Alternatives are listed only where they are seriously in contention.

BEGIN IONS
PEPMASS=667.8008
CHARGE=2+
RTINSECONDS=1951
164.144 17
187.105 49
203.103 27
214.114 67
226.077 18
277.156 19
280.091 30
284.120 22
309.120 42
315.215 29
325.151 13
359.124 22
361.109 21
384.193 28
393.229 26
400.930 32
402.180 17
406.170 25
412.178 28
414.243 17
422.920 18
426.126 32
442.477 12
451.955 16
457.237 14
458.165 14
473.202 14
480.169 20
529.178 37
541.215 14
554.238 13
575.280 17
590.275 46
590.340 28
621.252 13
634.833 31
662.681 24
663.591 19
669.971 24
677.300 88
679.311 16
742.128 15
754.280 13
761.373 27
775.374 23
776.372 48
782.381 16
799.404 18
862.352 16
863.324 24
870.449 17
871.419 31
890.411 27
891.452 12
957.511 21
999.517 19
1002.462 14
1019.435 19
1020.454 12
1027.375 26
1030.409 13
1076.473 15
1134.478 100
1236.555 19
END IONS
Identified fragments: 590.28 -> y4 | 677.30 -> y5 | 776.37 -> y6 | 890.41 -> y7 | 1019.44 -> y8 | 1134.48 -> y9 | 541.22 -> b5-H2O
What it could be:
* VTDENVSDNWR (prob. 99%)
Mods: none
Calculated mass: 1333.5899 Da
Share of listed intensity explained: 21%
Bond coverage: 6 of 10
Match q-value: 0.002
Taxon: Rattus norvegicus
Precursor neutral mass: 1333.587 Da
Residues the ladder does not order: V1-T2, D8-R11

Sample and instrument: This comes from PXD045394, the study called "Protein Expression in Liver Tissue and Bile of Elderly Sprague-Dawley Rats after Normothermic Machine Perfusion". Sample origin: Rattus norvegicus. Protease for the digest: trypsin. What were the spectra measured on? impact II.